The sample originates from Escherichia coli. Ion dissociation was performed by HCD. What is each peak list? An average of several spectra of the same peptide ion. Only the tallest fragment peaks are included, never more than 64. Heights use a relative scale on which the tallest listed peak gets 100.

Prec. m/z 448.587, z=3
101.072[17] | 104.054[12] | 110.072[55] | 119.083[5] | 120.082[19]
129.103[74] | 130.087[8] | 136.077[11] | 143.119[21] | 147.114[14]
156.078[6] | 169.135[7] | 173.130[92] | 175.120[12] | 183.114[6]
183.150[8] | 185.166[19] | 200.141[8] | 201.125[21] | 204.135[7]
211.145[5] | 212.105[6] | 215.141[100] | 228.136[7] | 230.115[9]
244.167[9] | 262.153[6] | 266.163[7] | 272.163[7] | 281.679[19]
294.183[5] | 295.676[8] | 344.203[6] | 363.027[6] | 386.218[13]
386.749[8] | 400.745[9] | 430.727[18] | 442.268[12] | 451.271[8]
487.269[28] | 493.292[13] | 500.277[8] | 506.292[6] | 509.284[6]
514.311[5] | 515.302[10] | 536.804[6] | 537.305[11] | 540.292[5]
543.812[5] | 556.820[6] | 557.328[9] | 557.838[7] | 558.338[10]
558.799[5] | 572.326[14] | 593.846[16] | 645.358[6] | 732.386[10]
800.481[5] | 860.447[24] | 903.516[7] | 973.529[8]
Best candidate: SIAVIGASMKPNR (prob. 0.99)
Molecular formula: C57H102N18O17S; Organism: Escherichia coli
Fragment annotation: {"175.120": "y1+", "386.218": "y3+", "514.311": "y4+", "645.358": "y5+", "732.386": "y6+", "860.447": "y8+", "430.727": "y8++", "973.529": "y9+", "487.269": "y9++", "536.804": "y10++", "572.326": "y11++", "201.125": "b2+", "272.163": "b3+", "183.114": "b2-H2O+", "173.130": "a2+", "244.167": "a3+", "104.054": "M immonium"}